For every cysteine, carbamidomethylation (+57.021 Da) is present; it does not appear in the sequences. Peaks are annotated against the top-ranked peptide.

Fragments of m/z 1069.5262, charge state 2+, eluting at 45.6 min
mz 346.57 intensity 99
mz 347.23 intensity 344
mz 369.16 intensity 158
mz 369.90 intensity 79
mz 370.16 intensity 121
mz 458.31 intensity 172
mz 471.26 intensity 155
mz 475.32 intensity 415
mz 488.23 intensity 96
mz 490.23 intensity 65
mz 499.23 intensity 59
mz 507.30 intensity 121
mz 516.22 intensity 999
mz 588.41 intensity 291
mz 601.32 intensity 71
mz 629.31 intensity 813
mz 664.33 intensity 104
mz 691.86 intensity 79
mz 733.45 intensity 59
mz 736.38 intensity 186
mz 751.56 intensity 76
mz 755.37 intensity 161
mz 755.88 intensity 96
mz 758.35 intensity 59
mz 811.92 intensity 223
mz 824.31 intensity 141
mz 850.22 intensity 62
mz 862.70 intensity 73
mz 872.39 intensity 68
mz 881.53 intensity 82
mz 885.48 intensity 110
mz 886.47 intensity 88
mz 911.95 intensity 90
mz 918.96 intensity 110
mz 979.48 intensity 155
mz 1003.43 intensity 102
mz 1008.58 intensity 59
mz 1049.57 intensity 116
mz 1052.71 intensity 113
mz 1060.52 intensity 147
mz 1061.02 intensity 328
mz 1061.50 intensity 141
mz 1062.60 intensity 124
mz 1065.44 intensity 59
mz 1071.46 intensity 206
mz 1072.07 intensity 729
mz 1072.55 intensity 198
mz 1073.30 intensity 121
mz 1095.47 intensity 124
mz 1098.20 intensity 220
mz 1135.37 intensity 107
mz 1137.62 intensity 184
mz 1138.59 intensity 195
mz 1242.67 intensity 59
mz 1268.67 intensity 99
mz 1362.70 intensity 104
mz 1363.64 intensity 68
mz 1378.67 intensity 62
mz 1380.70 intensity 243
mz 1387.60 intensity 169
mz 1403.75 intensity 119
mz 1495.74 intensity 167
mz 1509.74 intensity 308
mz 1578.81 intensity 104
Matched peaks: 347.23 is y3 +TVK, 475.32 is y4 +K, 588.41 is y5 +I, 1008.58 is y8 +QEY, 1137.62 is y9 +E, 1380.70 is y11 +NE, 1509.74 is y12 +E, 755.37 is y12++, 811.92 is y13++ +I, 516.22 is b4, 629.31 is b5 +I, 758.35 is b6 +E, 872.39 is b7 +N, 1387.60 is b11, 733.45 is y6-H2O, 1362.70 is y11-H2O, 488.23 is a4, 1060.52 is precursor-H2O++, 1061.02 is precursor-NH3++
Peptide call: [-17.0265]-QAWFIENEEQEYIKTVK
Posterior probability: 99%
Calculated monoisotopic mass: 2137.0368 Da | Cleavages seen: 10 of 16 | Order not fixed by the main ion series: Q1-F4, Q10-E11, T15-K17

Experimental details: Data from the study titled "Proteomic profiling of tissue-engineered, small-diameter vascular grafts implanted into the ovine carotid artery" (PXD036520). The sample was taken from Ovis aries. Proteomic profiling of biodegradable small-diameter tissue-engineered vascular grafts explanted from the sheep carotid artery after long-term implantation, to find molecular signatures of graft remodelling or failure. Grafts are compared with intact contralateral carotid arteries from the same animals. Proteolysis: trypsin. Mass spectrometer used: timsTOF Pro.